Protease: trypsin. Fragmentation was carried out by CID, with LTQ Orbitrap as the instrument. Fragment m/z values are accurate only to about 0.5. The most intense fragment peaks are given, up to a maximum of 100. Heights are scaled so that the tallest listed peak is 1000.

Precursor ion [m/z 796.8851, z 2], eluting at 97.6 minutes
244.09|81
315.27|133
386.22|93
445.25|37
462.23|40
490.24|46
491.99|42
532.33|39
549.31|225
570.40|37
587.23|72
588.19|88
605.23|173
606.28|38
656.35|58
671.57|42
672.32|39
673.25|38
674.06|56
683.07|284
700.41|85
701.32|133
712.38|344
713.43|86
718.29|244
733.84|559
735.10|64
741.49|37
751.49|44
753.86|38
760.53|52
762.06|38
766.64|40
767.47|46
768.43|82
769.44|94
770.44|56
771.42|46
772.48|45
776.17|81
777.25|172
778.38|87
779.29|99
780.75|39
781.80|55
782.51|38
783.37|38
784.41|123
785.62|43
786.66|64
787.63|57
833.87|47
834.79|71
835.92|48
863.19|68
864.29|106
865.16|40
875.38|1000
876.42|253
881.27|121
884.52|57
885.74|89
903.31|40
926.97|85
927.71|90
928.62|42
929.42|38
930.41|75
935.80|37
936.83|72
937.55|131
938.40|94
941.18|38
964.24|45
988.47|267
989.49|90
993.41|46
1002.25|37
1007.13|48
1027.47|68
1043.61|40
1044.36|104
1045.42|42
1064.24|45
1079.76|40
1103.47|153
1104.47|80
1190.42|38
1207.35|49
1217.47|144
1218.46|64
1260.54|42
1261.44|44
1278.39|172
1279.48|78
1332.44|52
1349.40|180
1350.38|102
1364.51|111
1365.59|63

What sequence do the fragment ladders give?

The precursor, m/z 796.8851 with charge state 2+, has neutral mass 1591.756 Da.

y series (read from the C-terminus; start 19.018, water plus a proton):
y2 244.09: +225.07 = a gap, perhaps K/Q + P
y3 315.27: +71.18 = A
y4 386.22: +70.95 = A
y5 549.31: +163.09 = Y
y6 712.38: +163.07 = Y
y7 875.38: +163.00 = Y
y8 988.47: +113.09 = L/I
y9 1103.47: +115.00 = D
y10 1217.47: +114.00 = N
y11 1364.51: +147.04 = F
Taking the last y ion from MH+ leaves 228.25 = a gap, perhaps D + L/I, or E + V, or M + P, or N + N

Starting from a proton (1.007), the b series reads from the N-terminus:
b ion 490.24: +489.23 = a gap of unknown composition
b ion 605.23: +114.99 = D
b ion 718.29: +113.06 = L/I
b ion 881.27: +162.98 = Y
b ion 1044.36: +163.09 = Y
b ion 1207.35: +162.99 = Y
b ion 1278.39: +71.04 = A
b ion 1349.40: +71.01 = A
Interval from the last b ion to the full peptide (MH+ less H2O): 225.35 = a gap, perhaps K/Q + P

Result: [228.25 Da]FNDLYYYAA[225.07 Da], incomplete where a mass is shown. Read L as L or I.

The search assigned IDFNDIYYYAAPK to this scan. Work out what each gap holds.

Gap 228.25 -> ID (228.111)
Gap 225.07 -> PK (225.148)
The whole peptide comes to 1591.756 Da, against 1591.756 measured.

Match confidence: 0.99
Fragment annotation: 244.09 y2; 315.27 y3; 386.22 y4; 549.31 y5; 712.38 y6; 875.38 y7; 988.47 y8; 1103.47 y9; 1217.47 y10; 1364.51 y11; 683.07 y11(2+); 490.24 b4; 605.23 b5; 718.29 b6; 881.27 b7; 1044.36 b8; 1207.35 b9; 1278.39 b10; 1349.40 b11; 587.23 b5-H2O; 588.19 b5-NH3; 700.41 b6-H2O; 701.32 b6-NH3; 864.29 b7-NH3; 1027.47 b8-NH3; 1190.42 b9-NH3; 1260.54 b10-H2O; 1261.44 b10-NH3; 1332.44 b11-NH3; 462.23 a4; 606.28 b5 13C; 713.43 y6 13C; 865.16 b7-NH3 13C; 876.42 y7 13C; 989.49 y8 13C; 1045.42 b8 13C; 1104.47 y9 13C; 1218.46 y10 13C; 1279.48 b10 13C; 1350.38 b11 13C; 1365.59 y11 13C